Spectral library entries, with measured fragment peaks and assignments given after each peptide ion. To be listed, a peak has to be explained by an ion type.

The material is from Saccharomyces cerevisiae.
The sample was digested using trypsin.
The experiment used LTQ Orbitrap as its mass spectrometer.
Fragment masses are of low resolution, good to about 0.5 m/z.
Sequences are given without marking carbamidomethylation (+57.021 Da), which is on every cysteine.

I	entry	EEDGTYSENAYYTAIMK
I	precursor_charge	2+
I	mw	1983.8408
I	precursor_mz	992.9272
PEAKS
391.18 / 21.98 <y3>
514.21 / 14.63 <b5-H2O>
563.54 / 36.92 <y5>
677.26 / 18.77 <b6-H2O>
726.33 / 27.13 <y6>
727.32 / 44.65 <y12 2+>
864.16 / 42.31 <y15 2+>
911.25 / 22.31 <b8>
912.45 / 16.24 <b8 M+1>
1074.72 / 42.21 <y9>
1078.31 / 25.67 <b10-H2O>
1290.50 / 100.00 <y11>
1453.82 / 53.99 <y12>
1454.65 / 38.19 <y12 M+1>
Match confidence: near certain

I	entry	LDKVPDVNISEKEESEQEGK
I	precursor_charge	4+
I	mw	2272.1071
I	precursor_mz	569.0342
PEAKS
597.06 / 9.47 <y10 2+ or b11-H2O 2+>
606.88 / 8.53 <y16 3+>
640.53 / 100.00 <y11 2+>
668.44 / 4.61 <b6>
677.43 / 3.61 <y6>
697.12 / 25.76 <y12 2+>
754.16 / 22.06 <y13 2+>
767.49 / 5.65 <b7>
768.59 / 2.59 <b7 M+1>
881.38 / 8.91 <b8>
882.55 / 1.94 <b8 M+1>
Match confidence: near certain

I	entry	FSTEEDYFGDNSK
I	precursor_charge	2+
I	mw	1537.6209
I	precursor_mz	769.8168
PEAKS
462.98 / 17.77 <y4>
520.35 / 87.48 <y5>
576.37 / 21.03 <b5-H2O>
667.44 / 100.00 <y6>
709.24 / 32.28 <b6>
830.33 / 58.74 <y7>
872.38 / 33.29 <b7>
945.45 / 96.14 <y8>
1019.26 / 35.27 <b8>
1074.35 / 93.63 <y9>
1191.47 / 22.32 <b10>
1203.51 / 42.08 <y10>
1304.37 / 50.46 <y11>
Match confidence: near certain